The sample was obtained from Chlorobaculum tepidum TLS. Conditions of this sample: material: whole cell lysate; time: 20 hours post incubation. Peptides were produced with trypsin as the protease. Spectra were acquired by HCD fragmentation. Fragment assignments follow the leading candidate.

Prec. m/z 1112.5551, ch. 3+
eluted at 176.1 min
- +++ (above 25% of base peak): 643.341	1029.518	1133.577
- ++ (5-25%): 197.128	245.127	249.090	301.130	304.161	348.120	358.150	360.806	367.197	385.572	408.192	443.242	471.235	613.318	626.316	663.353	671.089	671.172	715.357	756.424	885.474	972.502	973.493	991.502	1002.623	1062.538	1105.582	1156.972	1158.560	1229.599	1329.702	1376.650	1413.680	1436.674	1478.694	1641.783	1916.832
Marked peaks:
304.161: y2 +ER
643.341: y5 +PIE
756.424: y6 +I
885.474: y7 +E
443.242: y7++
972.502: y8 +S
1029.518: y9 +G
1158.560: y10 +E
1229.599: y11 +A
301.130: b2 +YH
358.150: b3 +G
471.235: b4 +L
715.357: b6 +PF
991.502: b8 +YI
1062.538: b9 +A
1133.577: b10 +A
1329.702: b12 +PV
626.316: y5-NH3
1413.680: y13-CH4SO
973.493: b8-H2O
1105.582: a10
197.128: internal-PV
245.127: internal-PF
249.090: internal-TM[Oxidation]
348.120: internal-M[Oxidation]AE
408.192: internal-PFY
613.318: internal-PVSTID
663.353: internal-PFYIAA
Leading candidate: YHGLPFYIAAPVSTIDITM[Oxidation]AEGSEIPIEER
Estimated probability: 99%
Modified residues: oxidation on M19
Theoretical neutral mass: 3334.6431 Da
Error: +0.1 ppm
Explained intensity: 84%
Neutral mass: 3334.643 Da
Order not fixed by the main ion series: Y1-H2, P5-F6, Y7-I8, P11-V12, S13-M19, P26-E28, E29-R30